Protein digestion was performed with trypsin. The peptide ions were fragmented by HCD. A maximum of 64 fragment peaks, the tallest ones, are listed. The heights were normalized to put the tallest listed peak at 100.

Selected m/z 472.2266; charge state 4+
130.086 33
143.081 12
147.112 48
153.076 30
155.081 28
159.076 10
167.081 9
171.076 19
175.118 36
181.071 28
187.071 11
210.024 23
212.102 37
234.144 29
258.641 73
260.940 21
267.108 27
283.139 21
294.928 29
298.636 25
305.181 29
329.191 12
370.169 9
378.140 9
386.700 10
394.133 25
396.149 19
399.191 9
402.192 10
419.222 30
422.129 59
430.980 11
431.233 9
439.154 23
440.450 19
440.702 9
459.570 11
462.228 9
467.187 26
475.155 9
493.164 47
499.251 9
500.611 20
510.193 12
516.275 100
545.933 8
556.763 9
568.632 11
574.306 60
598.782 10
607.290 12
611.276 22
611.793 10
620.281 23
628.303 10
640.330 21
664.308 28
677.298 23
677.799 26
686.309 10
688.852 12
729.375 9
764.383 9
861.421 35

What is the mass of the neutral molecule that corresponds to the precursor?
By the relation M = (m/z − 1.00728) × 4, M is 1884.877 Da.

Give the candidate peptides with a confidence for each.
[+43.0058]-HEEAPGHRPTTNPNASK
How sure: 99%
Other contenders: -

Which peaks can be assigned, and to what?
130.086 y1-NH3+ | 147.112 y1+ | 153.076 a1+ | 181.071 b1+ | 234.144 y2+ | 258.641 y5++ | 283.139 internal PNA | 305.181 y3+ | 370.169 internal PNAS | 402.192 y4-NH3+ | 419.222 y4+ | 439.154 b3+ | 459.570 y13+++ | 499.251 y5-NH3+ | 510.193 b4+ | 516.275 y5+ | 620.281 b11-NH3++ | 640.330 y12++ | 677.298 b12-NH3++ | 677.799 b12-NH3++ isotope | 688.852 y13++

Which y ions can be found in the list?
y1, y2, y3, y4, y5, y12 and y13.